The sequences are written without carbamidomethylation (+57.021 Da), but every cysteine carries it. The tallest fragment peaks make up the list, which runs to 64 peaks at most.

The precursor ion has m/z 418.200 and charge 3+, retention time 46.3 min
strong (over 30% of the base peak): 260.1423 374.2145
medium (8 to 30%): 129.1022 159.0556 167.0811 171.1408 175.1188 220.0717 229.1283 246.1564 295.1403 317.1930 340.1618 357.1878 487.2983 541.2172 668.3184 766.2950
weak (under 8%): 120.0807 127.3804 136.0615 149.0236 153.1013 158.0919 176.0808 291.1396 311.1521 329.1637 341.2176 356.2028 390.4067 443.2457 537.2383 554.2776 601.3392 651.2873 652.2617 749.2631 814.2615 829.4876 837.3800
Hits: {"KMS(+79.97)PQNIGAAR": "99%"}
PTMs: phosphorylation on S3 | Calculated mass: 1251.5795 Da | Matched intensity: 66% | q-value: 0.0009
Peaks accounted for:
ion	m/z
y1+	175.1188
y2+	246.1564
y3+	317.1930
y4+	374.2145
y5+	487.2983
y6+	601.3392
b2+	260.1423
b6+	766.2950
y1-NH3+	158.0919
y2-NH3+	229.1283
y4-H2O+	356.2028
y4-NH3+	357.1878
b3-H3PO4+	329.1637
b5-H3PO4+	554.2776
b6-H3PO4+	668.3184
b6-NH3+	749.2631
int. PQN	340.1618

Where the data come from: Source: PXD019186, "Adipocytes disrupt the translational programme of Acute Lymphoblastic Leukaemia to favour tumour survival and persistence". The material is from Homo sapiens. Sample details: strain: Nalm-6; material: leukaemia cells isolated from co-culture; health: acute lymphoblastic leukaemia; medium: RPMI 1640 with 10% FBS; extract: phosphopeptides (TiO2 enrichment). Proteolysis: trypsin. The instrument used was Q Exactive.